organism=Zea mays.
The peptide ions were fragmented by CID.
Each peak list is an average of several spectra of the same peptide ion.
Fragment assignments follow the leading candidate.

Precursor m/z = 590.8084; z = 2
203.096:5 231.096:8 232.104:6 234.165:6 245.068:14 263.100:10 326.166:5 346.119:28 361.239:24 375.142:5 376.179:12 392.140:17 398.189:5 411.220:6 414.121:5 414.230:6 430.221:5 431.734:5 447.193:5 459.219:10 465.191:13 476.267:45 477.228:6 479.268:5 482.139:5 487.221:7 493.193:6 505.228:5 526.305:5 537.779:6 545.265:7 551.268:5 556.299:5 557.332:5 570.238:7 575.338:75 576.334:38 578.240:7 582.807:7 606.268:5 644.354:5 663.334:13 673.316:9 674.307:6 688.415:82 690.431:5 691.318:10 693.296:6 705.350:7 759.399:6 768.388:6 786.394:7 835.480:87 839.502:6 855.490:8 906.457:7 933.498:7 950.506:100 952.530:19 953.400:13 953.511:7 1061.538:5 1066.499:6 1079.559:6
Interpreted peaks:
ion	m/z
y3 +TLK	361.24
y4 +D	476.27
y5 +V	575.34
y6 +I	688.42
y7 +F	835.48
y8 +D	950.51
y9 +E	1079.56
b2 +TE	231.10
b3 +D	346.12
b4 +F	493.19
b5 +I	606.27
b6 +V	705.35
y5-H2O	557.33
y8-NH3	933.50
y9-H2O	1061.54
a2	203.10
a4	465.19
int DF	263.10
int DFI	376.18
int EDF	392.14
int EDFI	505.23
y5 M+1	576.33
Call: TEDFIVDTLK
Conf.: secure, 99%
Mods: none; Elemental formula: C53H85N11O19; Monoisotopic mass: 1179.6023 Da; Order not shown by the fragments: T8-K10